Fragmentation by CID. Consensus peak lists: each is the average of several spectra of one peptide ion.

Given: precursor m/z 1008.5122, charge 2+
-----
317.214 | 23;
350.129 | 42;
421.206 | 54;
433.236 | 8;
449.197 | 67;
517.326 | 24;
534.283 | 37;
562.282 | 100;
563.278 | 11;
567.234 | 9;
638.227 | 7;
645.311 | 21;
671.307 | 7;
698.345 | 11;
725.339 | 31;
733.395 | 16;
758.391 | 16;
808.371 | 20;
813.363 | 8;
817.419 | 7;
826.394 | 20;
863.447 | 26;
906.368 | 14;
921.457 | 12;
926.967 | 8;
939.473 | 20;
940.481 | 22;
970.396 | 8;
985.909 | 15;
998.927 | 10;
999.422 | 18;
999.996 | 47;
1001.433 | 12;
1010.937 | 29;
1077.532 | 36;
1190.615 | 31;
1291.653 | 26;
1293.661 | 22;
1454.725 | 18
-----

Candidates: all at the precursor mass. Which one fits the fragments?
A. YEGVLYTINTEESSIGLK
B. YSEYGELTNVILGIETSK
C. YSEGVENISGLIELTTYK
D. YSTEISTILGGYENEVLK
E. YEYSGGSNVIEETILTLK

Candidate A: YEGVLYTINTEESSIGLK.

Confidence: secure
Peak assignments: y3 317.214; y5 517.326; y7 733.395; y10 1077.532; y11 1190.615; y12 1291.653; y13 1454.725; y17 2+ 926.967; b3 350.129; b4 449.197; b5 562.282; b6 725.339; b7 826.394; b8 939.473; b7-H2O 808.371; b8-H2O 921.457; a4 421.206; a5 534.283; precursor-NH3 2+ 999.996; GVLY internal 433.236; b5 isotope 563.278; b8 isotope 940.481